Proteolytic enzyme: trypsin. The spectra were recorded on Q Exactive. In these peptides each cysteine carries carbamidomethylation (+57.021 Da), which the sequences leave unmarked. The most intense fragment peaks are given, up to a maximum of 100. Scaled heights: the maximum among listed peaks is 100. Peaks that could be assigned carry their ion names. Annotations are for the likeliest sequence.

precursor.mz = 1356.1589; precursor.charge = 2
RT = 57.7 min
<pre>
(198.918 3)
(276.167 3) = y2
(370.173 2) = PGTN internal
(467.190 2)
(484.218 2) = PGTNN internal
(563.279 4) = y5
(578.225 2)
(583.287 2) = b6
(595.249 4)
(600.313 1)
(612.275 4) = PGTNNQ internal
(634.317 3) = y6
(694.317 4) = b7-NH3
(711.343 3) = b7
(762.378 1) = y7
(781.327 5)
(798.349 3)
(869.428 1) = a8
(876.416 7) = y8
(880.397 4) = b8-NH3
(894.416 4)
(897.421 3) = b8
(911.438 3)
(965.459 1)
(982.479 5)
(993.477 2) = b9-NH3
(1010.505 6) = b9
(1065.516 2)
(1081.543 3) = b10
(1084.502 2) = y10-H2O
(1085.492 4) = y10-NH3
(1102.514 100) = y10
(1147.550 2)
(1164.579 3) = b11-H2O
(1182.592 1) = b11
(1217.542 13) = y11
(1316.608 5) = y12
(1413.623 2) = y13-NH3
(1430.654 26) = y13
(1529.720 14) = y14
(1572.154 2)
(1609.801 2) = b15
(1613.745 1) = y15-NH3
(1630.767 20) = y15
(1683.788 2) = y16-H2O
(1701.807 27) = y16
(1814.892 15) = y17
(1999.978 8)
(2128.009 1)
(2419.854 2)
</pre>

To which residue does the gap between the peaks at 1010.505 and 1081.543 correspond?
The two peaks differ by 71.038; this matches alanine (A), residue mass 71.037.

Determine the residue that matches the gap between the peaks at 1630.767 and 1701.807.
The spacing comes out at 71.040. That corresponds to alanine (A), residue mass 71.037.

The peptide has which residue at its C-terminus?
Residue: arginine (R).

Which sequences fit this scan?
VPGTNNQWLATVNVDPENQAGTETR, probability 0.99